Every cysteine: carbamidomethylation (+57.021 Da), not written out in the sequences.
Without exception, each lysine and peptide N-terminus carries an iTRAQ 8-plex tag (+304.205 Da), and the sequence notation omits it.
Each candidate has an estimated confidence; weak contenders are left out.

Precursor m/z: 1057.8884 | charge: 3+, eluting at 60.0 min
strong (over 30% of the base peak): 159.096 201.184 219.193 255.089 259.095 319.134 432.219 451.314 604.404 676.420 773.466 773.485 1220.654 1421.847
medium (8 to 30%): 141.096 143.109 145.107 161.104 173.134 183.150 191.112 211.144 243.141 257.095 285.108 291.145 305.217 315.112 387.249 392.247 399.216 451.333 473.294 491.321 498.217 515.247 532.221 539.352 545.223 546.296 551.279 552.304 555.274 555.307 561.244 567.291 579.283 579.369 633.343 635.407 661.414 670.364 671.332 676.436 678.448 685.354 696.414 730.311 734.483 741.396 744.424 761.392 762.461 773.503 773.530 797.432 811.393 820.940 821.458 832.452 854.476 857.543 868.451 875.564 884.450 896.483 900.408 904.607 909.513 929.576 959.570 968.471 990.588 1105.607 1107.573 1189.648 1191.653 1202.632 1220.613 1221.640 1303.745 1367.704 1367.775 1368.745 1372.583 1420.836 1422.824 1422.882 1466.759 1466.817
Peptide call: SVIGTIDDDFVCATLDWWPPQK
Match confidence: 0.99
Formula: C131[13C]14H219N33[15N]2O42S; Share of listed intensity explained: 25%; Backbone bonds with an ion: 16 of 21
Marked peaks: y1 = 451.314 | y4 = 773.485 | b3 = 604.404 | b6 = 875.564 | b2 = 491.321 | y4 2+ = 387.249 | b11 = 1466.759 | y5 = 959.570 | y3 = 676.436 | b5 = 762.461 | b2-H2O = 473.294 | b9 = 1220.613 | b1 = 392.247 | b8 = 1105.607 | b4 = 661.414 | b10 = 1367.704 | b6-H2O = 857.543 | b7 = 990.588 | y2 = 579.369 | b9-H2O = 1202.632

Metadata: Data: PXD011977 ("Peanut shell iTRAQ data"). Sample source (organism): Arachis hypogaea. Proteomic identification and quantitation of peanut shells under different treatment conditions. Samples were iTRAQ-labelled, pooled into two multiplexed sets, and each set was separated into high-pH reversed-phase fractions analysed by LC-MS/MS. iTRAQ-labelled peptides pooled, fractionated by high-pH (pH 9.8) reversed-phase HPLC on a Prominence system, fractions analysed on a TripleTOF 5600. Experimental condition: run type: fraction series; material: shell; extract: high-pH reversed-phase peptide fraction; itraq channels: mixed treatment conditions. Protease for the digest: trypsin. The instrument used was TripleTOF 5600.